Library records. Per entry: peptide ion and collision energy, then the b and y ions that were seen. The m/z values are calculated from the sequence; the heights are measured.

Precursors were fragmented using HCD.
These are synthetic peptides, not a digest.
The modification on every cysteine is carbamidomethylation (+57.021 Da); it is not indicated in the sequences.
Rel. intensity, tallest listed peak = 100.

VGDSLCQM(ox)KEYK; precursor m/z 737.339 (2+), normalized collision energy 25
mass=147.113;height=30 = y1,
mass=157.097;height=4 = b2,
mass=272.124;height=15 = b3,
mass=310.176;height=85 = y2,
mass=359.156;height=13 = b4,
mass=439.219;height=19 = y3,
mass=472.240;height=13 = b5,
mass=501.723;height=5 = y7²⁺,
mass=558.265;height=9 = y8²⁺,
mass=567.314;height=9 = y4,
mass=582.755;height=17 = b10²⁺,
mass=601.781;height=100 = y9²⁺,
mass=632.271;height=5 = b6,
mass=659.294;height=39 = y10²⁺,
mass=664.286;height=13 = b11²⁺,
mass=687.805;height=63 = y11²⁺,
mass=714.349;height=14 = y5,
mass=760.329;height=4 = b7,
mass=842.408;height=21 = y6,
mass=907.365;height=5 = b8,
mass=1002.438;height=56 = y7,
mass=1035.460;height=12 = b9,
mass=1115.522;height=16 = y8,
mass=1164.502;height=49 = b10,
mass=1202.554;height=7 = y9,
mass=1317.581;height=4 = y10,
mass=1327.566;height=26 = b11,
mass=1374.603;height=3 = y11

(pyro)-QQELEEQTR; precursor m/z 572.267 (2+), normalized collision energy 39
mass=175.119;height=72 = y1,
mass=240.098;height=100 = b2,
mass=276.167;height=14 = y2,
mass=369.140;height=35 = b3,
mass=404.225;height=17 = y3,
mass=533.268;height=53 = y4,
mass=662.310;height=71 = y5,
mass=775.394;height=30 = y6,
mass=904.437;height=11 = y7

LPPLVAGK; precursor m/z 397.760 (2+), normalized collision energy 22
mass=211.144;height=25 = b2,
mass=275.171;height=3 = y3,
mass=292.692;height=7 = y6²⁺,
mass=341.218;height=100 = y7²⁺,
mass=374.240;height=3 = y4,
mass=487.324;height=2 = y5,
mass=584.377;height=90 = y6,
mass=681.429;height=13 = y7

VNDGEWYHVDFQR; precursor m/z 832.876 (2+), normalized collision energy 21
mass=175.119;height=11 = y1,
mass=214.119;height=8 = b2,
mass=303.178;height=7 = y2,
mass=329.146;height=7 = b3,
mass=386.167;height=3 = b4,
mass=450.246;height=48 = y3,
mass=515.210;height=19 = b5,
mass=565.273;height=52 = y4,
mass=575.775;height=11 = y8²⁺,
mass=640.296;height=5 = y9²⁺,
mass=664.341;height=33 = y5,
mass=668.807;height=100 = y10²⁺,
mass=701.289;height=17 = b6,
mass=726.321;height=47 = y11²⁺,
mass=783.342;height=43 = y12²⁺,
mass=801.400;height=86 = y6,
mass=864.352;height=18 = b7,
mass=964.464;height=56 = y7,
mass=1001.411;height=28 = b8,
mass=1100.480;height=37 = b9,
mass=1150.543;height=38 = y8,
mass=1215.506;height=31 = b10,
mass=1279.585;height=4 = y9,
mass=1336.607;height=7 = y10,
mass=1362.575;height=6 = b11,
mass=1451.634;height=5 = y11,
mass=1490.634;height=9 = b12

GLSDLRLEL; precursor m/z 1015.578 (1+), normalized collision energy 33
mass=171.113;height=3 = b2,
mass=373.172;height=7 = b4,
mass=486.256;height=5 = b5,
mass=530.330;height=20 = y4,
mass=642.357;height=17 = b6,
mass=643.414;height=100 = y5,
mass=758.441;height=2 = y6,
mass=884.484;height=11 = b8

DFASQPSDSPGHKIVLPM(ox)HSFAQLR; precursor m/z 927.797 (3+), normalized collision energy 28
mass=175.119;height=6 = y1,
mass=263.103;height=31 = b2,
mass=334.140;height=33 = b3,
mass=421.172;height=13 = b4,
mass=549.230;height=7 = b5,
mass=551.777;height=22 = y9²⁺,
mass=608.319;height=6 = y10²⁺,
mass=634.367;height=3 = y5,
mass=721.399;height=6 = y6,
mass=840.423;height=9 = b16²⁺,
mass=846.972;height=2 = y14²⁺,
mass=858.458;height=4 = y7,
mass=875.483;height=3 = y15²⁺,
mass=924.009;height=14 = y16²⁺,
mass=967.525;height=17 = y17²⁺,
mass=1025.039;height=3 = y18²⁺,
mass=1068.555;height=7 = y19²⁺,
mass=1102.546;height=16 = y9,
mass=1117.081;height=100 = y20²⁺,
mass=1181.110;height=3 = y21²⁺,
mass=1215.630;height=6 = y10,
mass=1224.626;height=7 = y22²⁺

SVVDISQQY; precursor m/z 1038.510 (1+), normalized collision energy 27
mass=182.081;height=9 = y1,
mass=187.108;height=28 = b2,
mass=286.176;height=11 = b3,
mass=310.140;height=36 = y2,
mass=401.203;height=100 = b4,
mass=438.198;height=14 = y3,
mass=514.287;height=40 = b5,
mass=525.230;height=20 = y4,
mass=601.319;height=17 = b6,
mass=638.314;height=7 = y5,
mass=729.378;height=11 = b7,
mass=753.341;height=3 = y6,
mass=852.410;height=4 = y7,
mass=857.436;height=19 = b8

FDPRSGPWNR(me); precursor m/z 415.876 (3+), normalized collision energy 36
mass=189.135;height=14 = y1,
mass=263.103;height=4 = b2,
mass=303.178;height=5 = y2,
mass=443.736;height=4 = y7²⁺,
mass=489.257;height=6 = y3,
mass=492.262;height=100 = y8²⁺,
mass=586.310;height=4 = y4,
mass=643.331;height=6 = y5,
mass=730.363;height=16 = y6